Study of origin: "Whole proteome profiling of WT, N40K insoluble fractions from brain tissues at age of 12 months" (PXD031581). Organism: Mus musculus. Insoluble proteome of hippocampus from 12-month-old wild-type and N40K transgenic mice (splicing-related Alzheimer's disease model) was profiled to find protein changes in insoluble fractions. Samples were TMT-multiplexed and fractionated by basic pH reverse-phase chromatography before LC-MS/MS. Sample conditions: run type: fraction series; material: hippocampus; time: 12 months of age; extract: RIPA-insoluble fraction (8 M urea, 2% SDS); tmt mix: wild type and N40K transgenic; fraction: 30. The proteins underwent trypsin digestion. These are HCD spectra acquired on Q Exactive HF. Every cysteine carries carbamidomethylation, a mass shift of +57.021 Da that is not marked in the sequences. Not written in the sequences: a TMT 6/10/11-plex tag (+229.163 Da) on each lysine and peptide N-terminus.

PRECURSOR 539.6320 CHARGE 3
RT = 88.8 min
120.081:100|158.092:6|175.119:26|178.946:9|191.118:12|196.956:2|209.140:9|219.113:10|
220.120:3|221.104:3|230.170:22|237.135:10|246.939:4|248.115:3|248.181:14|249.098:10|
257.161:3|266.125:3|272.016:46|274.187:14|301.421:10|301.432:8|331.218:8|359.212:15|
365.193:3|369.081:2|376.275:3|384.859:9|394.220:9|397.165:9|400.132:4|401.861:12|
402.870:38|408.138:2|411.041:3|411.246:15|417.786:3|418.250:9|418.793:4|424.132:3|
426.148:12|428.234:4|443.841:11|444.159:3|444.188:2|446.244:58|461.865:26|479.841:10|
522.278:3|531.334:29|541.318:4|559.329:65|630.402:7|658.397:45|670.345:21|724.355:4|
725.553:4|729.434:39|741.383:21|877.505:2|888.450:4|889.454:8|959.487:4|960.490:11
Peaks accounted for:
ion	m/z
y1 +R	175.119
y2 +V	274.187
y3 +H	411.246
y5 +MQ	670.345
y6 +A	741.383
y7 +F	888.450
y8 +A	959.487
b1 +E	359.212
b2 +S	446.244
b3 +L	559.329
b4 +V	658.397
b5 +A	729.434
y1-NH3	158.092
y2-NH3	257.161
y3-NH3	394.220
y4-NH3	522.278
y6-NH3	724.355
b2-H2O	428.234
b3-H2O	541.318
a1	331.218
a2	418.250
a3	531.334
a4	630.402
int(AF-CO)	191.118
int(HV-CO)	209.140
int(AF)	219.113
int(HV)	237.135
int(QH)	266.125
int(QHV)	365.193
int(MQH)	397.165
immonium F	120.081
tag ion	230.170
Best hit: ESLVAFAMQHVR (99%)
Mass error: +2.1 ppm | Intensity explained: 67% | Bonds covered: 10 of 11 | Observed mass: 1615.874 Da | Order not shown by the fragments: M8-Q9